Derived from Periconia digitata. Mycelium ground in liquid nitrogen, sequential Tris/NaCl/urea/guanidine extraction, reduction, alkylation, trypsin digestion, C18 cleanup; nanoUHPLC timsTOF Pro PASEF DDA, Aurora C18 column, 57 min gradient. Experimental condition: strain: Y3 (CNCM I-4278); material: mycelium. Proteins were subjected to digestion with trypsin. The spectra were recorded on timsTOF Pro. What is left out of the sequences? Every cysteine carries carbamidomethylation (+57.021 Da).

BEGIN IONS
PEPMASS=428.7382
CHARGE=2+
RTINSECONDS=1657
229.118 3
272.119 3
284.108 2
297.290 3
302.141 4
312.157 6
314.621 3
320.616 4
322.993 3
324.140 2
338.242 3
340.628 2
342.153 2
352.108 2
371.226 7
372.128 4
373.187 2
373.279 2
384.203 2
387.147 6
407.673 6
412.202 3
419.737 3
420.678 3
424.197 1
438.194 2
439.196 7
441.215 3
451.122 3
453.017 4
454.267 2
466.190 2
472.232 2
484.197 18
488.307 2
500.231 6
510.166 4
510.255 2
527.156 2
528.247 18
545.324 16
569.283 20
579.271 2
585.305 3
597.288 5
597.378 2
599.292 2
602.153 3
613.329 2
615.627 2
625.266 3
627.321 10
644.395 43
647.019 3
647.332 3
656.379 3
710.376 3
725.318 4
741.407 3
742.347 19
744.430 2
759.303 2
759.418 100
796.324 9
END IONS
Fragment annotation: 373.28 y3 | 488.31 y4 | 545.32 y5 | 644.40 y6 | 759.42 y7 | 312.16 b3 | 484.20 b5 | 597.29 b6 | 710.38 b7 | 741.41 y7-H2O | 466.19 b5-H2O | 579.27 b6-H2O | 419.74 prec-H2O++ | 229.12 internal-DL | 387.15 internal-DVGD
First choice: PDVGDLLK, 0.99
Modifications: none | Molecular formula: C38H65N9O13 | Calculated monoisotopic mass: 855.4702 Da | Precursor error: -9.7 ppm | Bond coverage: 7 of 7 | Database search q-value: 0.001 | From protein: Alpha-1,4 glucan phosphorylase (PDIGIT_LOCUS213, A0A9W4XCY4) | Precursor neutral mass: 855.462 Da